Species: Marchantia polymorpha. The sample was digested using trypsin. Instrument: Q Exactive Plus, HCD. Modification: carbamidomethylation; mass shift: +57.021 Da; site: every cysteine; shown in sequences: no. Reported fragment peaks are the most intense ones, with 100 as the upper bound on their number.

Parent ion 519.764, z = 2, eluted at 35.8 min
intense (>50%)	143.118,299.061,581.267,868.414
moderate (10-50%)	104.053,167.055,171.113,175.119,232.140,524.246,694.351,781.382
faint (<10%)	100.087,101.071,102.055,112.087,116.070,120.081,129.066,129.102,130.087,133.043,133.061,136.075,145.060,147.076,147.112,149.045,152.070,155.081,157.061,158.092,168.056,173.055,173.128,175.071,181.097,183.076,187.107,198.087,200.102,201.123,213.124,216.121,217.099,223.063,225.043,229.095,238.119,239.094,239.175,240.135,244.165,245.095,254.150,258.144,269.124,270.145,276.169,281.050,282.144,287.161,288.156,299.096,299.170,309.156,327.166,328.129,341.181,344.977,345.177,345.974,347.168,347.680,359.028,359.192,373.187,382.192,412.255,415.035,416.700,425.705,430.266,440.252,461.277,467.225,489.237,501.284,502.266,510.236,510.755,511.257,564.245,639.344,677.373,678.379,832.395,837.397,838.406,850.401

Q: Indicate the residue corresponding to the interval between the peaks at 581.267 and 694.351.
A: The peaks are 113.084 apart, matching leucine or isoleucine (L/I) with residue mass 113.084.

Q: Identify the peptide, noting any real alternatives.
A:
* AVSSLGGYER (99%)

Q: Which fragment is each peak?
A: {"102.055": "imm. E", "112.087": "imm. R-NH3", "136.075": "imm. Y", "143.118": "a2", "147.076": "int SS-CO", "157.061": "int SS-H2O", "158.092": "y1-NH3", "171.113": "b2", "173.128": "int SL-CO", "175.071": "int SS", "175.119": "y1", "187.107": "int VS", "201.123": "int SL", "240.135": "b3-H2O", "258.144": "b3", "270.145": "int SSL-H2O", "288.156": "int SSL", "327.166": "b4-H2O", "345.177": "b4", "347.680": "y6(2+)", "382.192": "y7-H2O(2+)", "425.705": "y8-H2O(2+)", "440.252": "b5-H2O", "467.225": "y3", "510.755": "prec-H2O(2+)", "524.246": "y4", "564.245": "y5-NH3", "581.267": "y5", "694.351": "y6", "781.382": "y7", "850.401": "y8-H2O", "868.414": "y8"}

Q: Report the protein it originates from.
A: phosphoribosylaminoimidazole carboxylase (AXG93_2062s1180, A0A176VEU2), residues 273 to 282.

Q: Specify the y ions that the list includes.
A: y1, y3, y4, y5, y6, y7 and y8.

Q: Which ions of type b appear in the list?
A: b2, b3 and b4.